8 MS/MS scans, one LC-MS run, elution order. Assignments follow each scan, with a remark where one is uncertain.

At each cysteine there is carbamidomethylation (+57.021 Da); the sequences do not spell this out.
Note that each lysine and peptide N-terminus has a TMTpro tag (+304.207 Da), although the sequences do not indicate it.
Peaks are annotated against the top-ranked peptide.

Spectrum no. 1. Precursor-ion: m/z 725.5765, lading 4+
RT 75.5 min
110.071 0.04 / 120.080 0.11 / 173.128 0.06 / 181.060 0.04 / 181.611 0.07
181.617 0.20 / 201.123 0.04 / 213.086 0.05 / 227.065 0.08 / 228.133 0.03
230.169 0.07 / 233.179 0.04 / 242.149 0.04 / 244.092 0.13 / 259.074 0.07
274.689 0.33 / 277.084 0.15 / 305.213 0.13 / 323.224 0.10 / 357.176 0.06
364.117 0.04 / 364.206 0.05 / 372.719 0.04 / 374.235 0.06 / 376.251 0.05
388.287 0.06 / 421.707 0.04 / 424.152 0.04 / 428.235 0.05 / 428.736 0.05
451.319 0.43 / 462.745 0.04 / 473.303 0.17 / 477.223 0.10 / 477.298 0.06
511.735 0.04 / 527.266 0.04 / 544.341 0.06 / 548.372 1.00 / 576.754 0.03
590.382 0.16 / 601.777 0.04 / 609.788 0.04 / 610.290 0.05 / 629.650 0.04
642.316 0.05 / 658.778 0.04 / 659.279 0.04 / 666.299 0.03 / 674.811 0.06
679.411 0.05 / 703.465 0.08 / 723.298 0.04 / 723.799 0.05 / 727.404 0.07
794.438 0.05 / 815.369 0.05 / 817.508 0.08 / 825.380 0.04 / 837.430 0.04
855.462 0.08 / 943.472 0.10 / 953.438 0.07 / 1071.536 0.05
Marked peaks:
  120.080 Imm-F
  173.128 SL-CO internal
  201.123 SL internal
  242.149 LQ internal
  244.092 QD internal
  259.074 EM[Oxidation]-H2O internal
  274.689 y2++
  277.084 EM[Oxidation] internal
  305.213 tag ion
  357.176 LQD internal
  364.117 SEM[Oxidation] internal
  424.152 M[Oxidation]EF internal
  451.319 y1+
  473.303 b2-H3PO4+
  544.341 b3-H3PO4+
  548.372 y2+
  642.316 b3+
  679.411 y3+
  794.438 y4+
  825.380 b5-H3PO4+
  953.438 b6-H3PO4+
Peptide candidates:
1) S[Phospho]VAS[Phospho]NQSEM[Oxidation]EFSSLQDMPK	0.90
Formula: C103[13C]14H191N25[15N]4O47P2S2
Precursor mass error: +1.9 ppm
Species: Homo sapiens
Precursor neutral mass: 2898.277 Da

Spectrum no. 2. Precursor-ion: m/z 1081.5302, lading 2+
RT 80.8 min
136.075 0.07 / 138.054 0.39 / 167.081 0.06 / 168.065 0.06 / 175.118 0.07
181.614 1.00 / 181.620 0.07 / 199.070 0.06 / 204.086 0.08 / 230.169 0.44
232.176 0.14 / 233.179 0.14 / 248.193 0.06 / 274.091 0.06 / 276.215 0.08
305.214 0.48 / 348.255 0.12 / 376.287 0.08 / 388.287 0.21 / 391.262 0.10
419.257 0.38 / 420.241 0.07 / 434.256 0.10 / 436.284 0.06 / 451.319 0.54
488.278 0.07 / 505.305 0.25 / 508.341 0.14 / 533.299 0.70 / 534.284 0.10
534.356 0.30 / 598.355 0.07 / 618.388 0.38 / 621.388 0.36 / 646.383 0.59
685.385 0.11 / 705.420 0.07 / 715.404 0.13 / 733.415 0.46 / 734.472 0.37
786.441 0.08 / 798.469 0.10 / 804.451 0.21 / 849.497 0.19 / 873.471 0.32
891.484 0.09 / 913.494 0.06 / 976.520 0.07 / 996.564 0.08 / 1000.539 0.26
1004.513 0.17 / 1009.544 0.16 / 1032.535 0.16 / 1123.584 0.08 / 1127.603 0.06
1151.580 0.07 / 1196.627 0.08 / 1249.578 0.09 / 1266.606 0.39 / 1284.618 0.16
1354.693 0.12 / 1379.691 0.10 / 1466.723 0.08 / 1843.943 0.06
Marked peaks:
  305.214 tag ion
  391.262 a1+
  419.257 b1+
  451.319 y1+
  505.305 a2+
  533.299 b2+
  534.356 y2-CH4SO+
  598.355 y2+
  618.388 a3+
  621.388 y3-CH4SO+
  646.383 b3+
  685.385 y3+
  705.420 a4+
  715.404 b4-H2O+
  733.415 b4+
  734.472 y4-CH4SO+
  786.441 b5-H2O+
  798.469 y4+
  804.451 b5+
  849.497 y5-CH4SO+
  873.471 b6-H3PO4+
  913.494 y5+
  996.564 y6-CH4SO+
  1004.513 b7-H3PO4+
  1032.535 precursor-H3PO4++
  1127.603 y7-CH4SO+
  1151.580 b8-H3PO4+
  1266.606 b9-H3PO4+
  1379.691 b10-H3PO4+
  1466.723 b11-H3PO4+
Peptide candidates:
1) NNLSAS[Phospho]MFDLSM[Oxidation]K	0.99
Formula: C77[13C]14H151N18[15N]4O31PS2
Precursor mass error: +0.6 ppm
Species: Homo sapiens
Precursor neutral mass: 2161.046 Da

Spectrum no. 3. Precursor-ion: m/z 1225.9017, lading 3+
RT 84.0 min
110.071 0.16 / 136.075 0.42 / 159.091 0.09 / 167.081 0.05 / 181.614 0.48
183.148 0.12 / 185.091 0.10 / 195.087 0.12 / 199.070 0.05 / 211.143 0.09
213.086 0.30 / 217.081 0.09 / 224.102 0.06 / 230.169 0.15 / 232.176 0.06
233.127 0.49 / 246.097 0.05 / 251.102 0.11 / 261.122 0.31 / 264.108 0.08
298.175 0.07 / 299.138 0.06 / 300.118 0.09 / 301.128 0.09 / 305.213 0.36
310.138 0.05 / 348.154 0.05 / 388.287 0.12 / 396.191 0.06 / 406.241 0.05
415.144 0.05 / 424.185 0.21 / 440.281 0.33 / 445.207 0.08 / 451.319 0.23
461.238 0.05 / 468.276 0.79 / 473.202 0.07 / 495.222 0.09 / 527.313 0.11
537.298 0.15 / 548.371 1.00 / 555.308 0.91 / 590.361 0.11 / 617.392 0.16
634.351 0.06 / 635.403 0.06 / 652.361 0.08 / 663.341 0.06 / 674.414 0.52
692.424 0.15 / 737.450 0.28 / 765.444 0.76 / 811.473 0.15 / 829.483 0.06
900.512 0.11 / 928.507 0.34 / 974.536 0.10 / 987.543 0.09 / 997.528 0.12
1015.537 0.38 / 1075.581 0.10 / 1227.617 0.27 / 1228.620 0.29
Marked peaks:
  110.071 Imm-H
  136.075 Imm-Y
  159.091 Imm-W
  167.081 SP-H2O internal
  183.148 PI-CO internal
  185.091 SP internal
  195.087 HG internal
  199.070 SE-H2O internal
  211.143 PI internal
  213.086 PD internal
  217.081 SE internal
  233.127 PY-CO internal
  251.102 YS internal
  261.122 PY internal
  298.175 SPI internal
  300.118 SPD internal
  301.128 YH internal
  305.213 tag ion
  310.138 PDP internal
  348.154 YSP internal
  406.241 y5-H3PO4++
  424.185 PYY internal
  440.281 a1+
  451.319 y1+
  461.238 SPIY internal
  468.276 b1+
  473.202 PDPY internal
  495.222 PYYA internal
  527.313 a2+
  537.298 b2-H2O+
  548.371 y2+
  555.308 b2+
  617.392 y3-H3PO4+
  634.351 b3-H2O+
  652.361 b3+
  674.414 y4-H3PO4+
  737.450 a4+
  765.444 b4+
  811.473 y5-H3PO4+
  900.512 a5+
  928.507 b5+
  974.536 y6-H3PO4+
  987.543 a6+
  997.528 b6-H2O+
  1015.537 b6+
  1075.581 y7-H3PO4+
  1227.617 b8+
  1228.620 b8+ M+1
Peptide candidates:
1) YSPIYSPDPYYASESEYWTYHGS[Phospho]PK	0.95
Formula: C157[13C]14H234N31[15N]4O53P
Precursor mass error: +1.4 ppm
Species: Homo sapiens
Precursor neutral mass: 3674.683 Da

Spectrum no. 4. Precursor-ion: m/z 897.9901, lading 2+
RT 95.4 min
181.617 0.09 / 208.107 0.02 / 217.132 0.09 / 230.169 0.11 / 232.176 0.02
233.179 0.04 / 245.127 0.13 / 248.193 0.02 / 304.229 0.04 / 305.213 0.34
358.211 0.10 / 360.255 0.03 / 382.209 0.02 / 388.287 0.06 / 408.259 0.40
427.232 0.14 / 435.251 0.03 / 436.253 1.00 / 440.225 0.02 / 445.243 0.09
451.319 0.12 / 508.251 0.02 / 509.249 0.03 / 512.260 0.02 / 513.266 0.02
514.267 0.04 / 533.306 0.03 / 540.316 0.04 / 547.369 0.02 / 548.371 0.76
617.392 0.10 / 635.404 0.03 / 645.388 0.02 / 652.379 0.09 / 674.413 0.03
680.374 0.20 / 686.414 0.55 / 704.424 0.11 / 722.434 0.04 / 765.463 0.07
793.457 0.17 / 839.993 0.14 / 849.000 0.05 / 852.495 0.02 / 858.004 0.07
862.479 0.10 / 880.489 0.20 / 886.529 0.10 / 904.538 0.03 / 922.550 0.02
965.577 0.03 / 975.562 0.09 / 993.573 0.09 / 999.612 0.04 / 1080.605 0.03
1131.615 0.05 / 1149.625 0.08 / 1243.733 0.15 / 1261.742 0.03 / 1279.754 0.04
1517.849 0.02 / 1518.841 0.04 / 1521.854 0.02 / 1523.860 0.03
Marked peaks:
  217.132 PF-CO internal
  245.127 PF internal
  305.213 tag ion
  358.211 PFL internal
  408.259 a1+
  436.253 b1+
  445.243 PFLS internal
  451.319 y1+
  533.306 b2+
  548.371 y2+
  617.392 y3-H3PO4+
  652.379 a3+
  680.374 b3+
  704.424 y4-H3PO4+
  765.463 a4+
  793.457 b4+
  849.000 precursor-H3PO4++
  852.495 a5+
  862.479 b5-H2O+
  880.489 b5+
  904.538 y6-H3PO4+
  965.577 a6+
  975.562 b6-H2O+
  993.573 b6+
  1080.605 b7+
  1149.625 b8-H3PO4+
  1261.742 y9-H3PO4+
Peptide candidates:
1) MPFLSISS[Phospho]PK	0.90
2) MPFLSIS[Phospho]SPK	0.05
The fragments leave the site open.
Formula: C67[13C]14H134N13[15N]4O23PS
Precursor mass error: +0.5 ppm
Species: Homo sapiens
Precursor neutral mass: 1793.966 Da

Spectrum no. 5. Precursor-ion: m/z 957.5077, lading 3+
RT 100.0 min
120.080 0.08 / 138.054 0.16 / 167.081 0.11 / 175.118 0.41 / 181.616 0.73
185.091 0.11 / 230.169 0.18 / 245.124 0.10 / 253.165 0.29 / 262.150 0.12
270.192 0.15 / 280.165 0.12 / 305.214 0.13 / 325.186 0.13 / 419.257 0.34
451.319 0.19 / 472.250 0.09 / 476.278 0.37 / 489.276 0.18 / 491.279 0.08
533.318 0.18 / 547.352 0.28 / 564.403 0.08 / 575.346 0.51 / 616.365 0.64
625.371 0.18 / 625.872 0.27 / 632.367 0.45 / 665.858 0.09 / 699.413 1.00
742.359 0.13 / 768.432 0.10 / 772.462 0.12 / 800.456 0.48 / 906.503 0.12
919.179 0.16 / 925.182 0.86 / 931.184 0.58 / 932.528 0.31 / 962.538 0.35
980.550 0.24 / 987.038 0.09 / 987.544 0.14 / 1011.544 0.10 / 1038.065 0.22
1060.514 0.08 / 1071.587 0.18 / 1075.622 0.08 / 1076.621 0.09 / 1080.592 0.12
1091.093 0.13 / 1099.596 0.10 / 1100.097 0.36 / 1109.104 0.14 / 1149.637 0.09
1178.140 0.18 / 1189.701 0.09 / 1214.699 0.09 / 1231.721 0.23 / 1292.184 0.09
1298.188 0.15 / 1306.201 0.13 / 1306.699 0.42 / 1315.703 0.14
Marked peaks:
  167.081 PS-H2O internal
  175.118 y1+
  185.091 PS internal
  245.124 y2-NH3+
  262.150 y2+
  270.192 LR internal
  305.214 tag ion
  325.186 PIN internal
  419.257 b1+
  472.250 y4-NH3+
  476.278 b2+
  489.276 y4+
  547.352 a3+
  575.346 b3+
  616.365 y11-H3PO4++
  632.367 b4+
  699.413 y6+
  768.432 y7-H3PO4+
  772.462 a6+
  800.456 b6+
  962.538 y9-H3PO4+
  987.038 y18-H3PO4++
  987.544 y18-H3PO4++ M+1
  1060.514 y9+
  1080.592 b9-NH3+
  1099.596 y21-H3PO4++
  1231.721 y11-H3PO4+
Peptide candidates:
1) NGVGPAPSLSELDLRPPS[Phospho]PINLSR	0.99
Formula: C116[13C]7H206N33[15N]2O41P
Precursor mass error: -0.4 ppm
Species: Homo sapiens
Precursor neutral mass: 2869.501 Da

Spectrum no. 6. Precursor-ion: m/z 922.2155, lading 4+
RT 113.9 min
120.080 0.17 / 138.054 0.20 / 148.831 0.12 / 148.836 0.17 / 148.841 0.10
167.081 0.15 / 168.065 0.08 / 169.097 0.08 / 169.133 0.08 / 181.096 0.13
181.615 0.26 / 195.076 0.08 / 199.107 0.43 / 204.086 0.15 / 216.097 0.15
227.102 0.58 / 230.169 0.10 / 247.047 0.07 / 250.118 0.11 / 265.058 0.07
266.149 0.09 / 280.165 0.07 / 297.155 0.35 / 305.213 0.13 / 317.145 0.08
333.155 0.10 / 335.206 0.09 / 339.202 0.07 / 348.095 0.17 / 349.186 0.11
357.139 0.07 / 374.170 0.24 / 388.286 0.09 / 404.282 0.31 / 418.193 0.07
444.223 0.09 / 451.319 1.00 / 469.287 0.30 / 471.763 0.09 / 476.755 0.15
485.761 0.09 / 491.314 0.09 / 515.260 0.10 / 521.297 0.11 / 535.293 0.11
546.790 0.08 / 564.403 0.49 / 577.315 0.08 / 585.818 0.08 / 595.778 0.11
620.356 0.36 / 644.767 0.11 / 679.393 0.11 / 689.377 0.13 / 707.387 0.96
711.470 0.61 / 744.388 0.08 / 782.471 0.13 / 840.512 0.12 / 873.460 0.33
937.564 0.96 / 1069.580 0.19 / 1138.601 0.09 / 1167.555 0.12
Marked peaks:
  120.080 Imm-F
  169.097 PA internal
  181.096 PT-H2O internal
  199.107 PT internal
  216.097 TN internal
  227.102 PE internal
  247.047 PS[Phospho]-H2O internal
  265.058 PS[Phospho] internal
  297.155 PAQ internal
  305.213 tag ion
  317.145 TTN internal
  374.170 PEF internal
  404.282 b1+
  444.223 PAQF internal
  451.319 y1+
  469.287 y5++
  491.314 b2+
  515.260 PAQFA internal
  564.403 y2+
  620.356 b3+
  679.393 a4+
  689.377 b4-H2O+
  707.387 b4+
  711.470 y3+
  840.512 y4+
  873.460 b6-H3PO4+
  937.564 y5+
  1069.580 b8-H3PO4+
  1167.555 b8+
Peptide candidates:
1) VSESPS[Phospho]PVTTNT[Phospho]PAQFASVSPTVPEFLK	0.40
2) VSESPS[Phospho]PVTTNTPAQFASVS[Phospho]PTVPEFLK	0.30
3) VSESPS[Phospho]PVTTNTPAQFAS[Phospho]VSPTVPEFLK	0.10
4) VSESPS[Phospho]PVTT[Phospho]NTPAQFASVSPTVPEFLK	0.05
The fragments leave the site open.
Species: Homo sapiens
Precursor neutral mass: 3684.833 Da

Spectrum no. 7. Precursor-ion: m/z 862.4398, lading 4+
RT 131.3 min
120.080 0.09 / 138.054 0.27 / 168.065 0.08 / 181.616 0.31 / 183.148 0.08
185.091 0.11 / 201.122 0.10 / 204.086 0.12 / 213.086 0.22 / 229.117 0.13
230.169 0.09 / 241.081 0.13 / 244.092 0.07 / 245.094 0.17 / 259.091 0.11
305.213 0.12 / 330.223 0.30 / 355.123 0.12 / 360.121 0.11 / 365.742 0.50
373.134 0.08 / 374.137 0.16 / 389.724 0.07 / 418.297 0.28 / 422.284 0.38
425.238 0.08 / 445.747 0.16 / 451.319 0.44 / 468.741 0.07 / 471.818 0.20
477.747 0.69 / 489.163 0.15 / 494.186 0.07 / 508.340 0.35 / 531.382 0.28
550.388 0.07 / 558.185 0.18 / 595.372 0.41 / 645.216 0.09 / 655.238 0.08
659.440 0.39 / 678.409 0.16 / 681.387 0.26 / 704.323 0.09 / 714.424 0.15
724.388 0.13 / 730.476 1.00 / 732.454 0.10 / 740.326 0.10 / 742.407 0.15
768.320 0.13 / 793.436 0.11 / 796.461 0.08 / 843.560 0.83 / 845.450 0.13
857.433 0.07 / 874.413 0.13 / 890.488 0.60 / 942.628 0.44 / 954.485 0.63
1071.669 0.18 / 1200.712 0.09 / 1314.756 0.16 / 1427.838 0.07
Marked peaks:
  185.091 SP internal
  201.122 VE-CO internal
  213.086 PD internal
  229.117 VE internal
  241.081 EE-H2O internal
  244.092 EN internal
  245.094 PM[Oxidation] internal
  259.091 EE internal
  305.213 tag ion
  355.123 EEN-H2O internal
  360.121 PDM[Oxidation] internal
  373.134 EEN internal
  374.137 PM[Oxidation]E internal
  418.297 b1+
  445.747 y6-CH4SO++
  451.319 y1+
  468.741 y6-H2O++
  477.747 y6++
  489.163 PM[Oxidation]ED internal
  508.340 y2+
  531.382 b2+
  595.372 y3+
  659.440 b3+
  678.409 y4-CH4SO+
  730.476 b4+
  742.407 y4+
  793.436 y5-CH4SO+
  843.560 b5+
  857.433 y5+
  890.488 y6-CH4SO+
  942.628 b6+
  954.485 y6+
  1071.669 b7+
  1200.712 b8+
  1314.756 b9+
  1427.838 b10+
Peptide candidates:
1) LLQALVEENIIS[Phospho]PM[Oxidation]EDSPIPDM[Oxidation]SGK	0.55
2) LLQALVEENIISPM[Oxidation]EDS[Phospho]PIPDM[Oxidation]SGK	0.45
The fragments leave the site open.
Species: Homo sapiens
Precursor neutral mass: 3445.730 Da

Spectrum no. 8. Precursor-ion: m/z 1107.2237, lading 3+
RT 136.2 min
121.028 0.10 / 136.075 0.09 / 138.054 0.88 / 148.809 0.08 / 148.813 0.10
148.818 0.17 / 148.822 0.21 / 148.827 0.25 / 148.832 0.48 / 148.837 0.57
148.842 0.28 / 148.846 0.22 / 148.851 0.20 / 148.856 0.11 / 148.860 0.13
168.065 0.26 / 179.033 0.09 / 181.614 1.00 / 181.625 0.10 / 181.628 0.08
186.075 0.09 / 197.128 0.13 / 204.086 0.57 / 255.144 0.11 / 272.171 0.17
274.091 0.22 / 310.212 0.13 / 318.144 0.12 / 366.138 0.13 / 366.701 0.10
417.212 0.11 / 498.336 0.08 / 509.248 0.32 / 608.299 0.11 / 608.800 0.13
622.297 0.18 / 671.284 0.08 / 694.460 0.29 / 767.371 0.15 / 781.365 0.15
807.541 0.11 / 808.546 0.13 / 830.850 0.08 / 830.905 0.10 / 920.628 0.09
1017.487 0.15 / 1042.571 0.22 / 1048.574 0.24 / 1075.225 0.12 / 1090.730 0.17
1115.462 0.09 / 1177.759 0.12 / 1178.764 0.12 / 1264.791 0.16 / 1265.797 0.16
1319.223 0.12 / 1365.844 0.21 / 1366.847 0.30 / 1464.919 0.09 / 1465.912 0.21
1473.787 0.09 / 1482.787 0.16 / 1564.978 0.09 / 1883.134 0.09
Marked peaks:
  136.075 Imm-Y
  255.144 y2-NH3+
  272.171 y2+
  366.701 b4-H3PO4++
  498.336 y4+
  671.284 b9-H3PO4++
  694.460 y6+
  807.541 y7+
  920.628 y8+
  1090.730 y10+
  1115.462 b17++
  1177.759 y11+
  1178.764 y11+ M+1
  1264.791 y12+
  1265.797 y12+ M+1
  1365.844 y13+
  1366.847 y13+ M+1
  1464.919 y14+
Peptide candidates:
1) S[Phospho]DSRSES[Phospho]PEPGYVVTSSGLLLPVLLPR	0.40
2) SDS[Phospho]RSES[Phospho]PEPGYVVTSSGLLLPVLLPR	0.30
3) S[Phospho]DSRS[Phospho]ESPEPGYVVTSSGLLLPVLLPR	0.10
4) SDS[Phospho]RS[Phospho]ESPEPGYVVTSSGLLLPVLLPR	0.05
The fragments leave the site open.
Species: Homo sapiens
Precursor neutral mass: 3318.649 Da

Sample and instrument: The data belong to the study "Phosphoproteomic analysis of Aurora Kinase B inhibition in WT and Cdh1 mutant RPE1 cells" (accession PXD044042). The biological material was derived from Homo sapiens. The study asks how inhibition of Aurora kinase B with barasertib changes protein phosphorylation in wild-type and Cdh1 mutant RPE1 cells. Conditions were multiplexed with TMT16 labelling, and phosphopeptides were enriched and analysed; both runs hold the pooled labelled mix. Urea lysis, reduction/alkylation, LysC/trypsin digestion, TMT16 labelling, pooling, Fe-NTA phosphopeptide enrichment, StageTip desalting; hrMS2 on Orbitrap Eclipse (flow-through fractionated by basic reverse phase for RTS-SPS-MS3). Sample details: strain: RPE1; material: cells; tmt mix: wild type and Cdh1 mutant, barasertib and untreated. Digestion protease: trypsin. Data were collected with HCD fragmentation on Orbitrap Eclipse.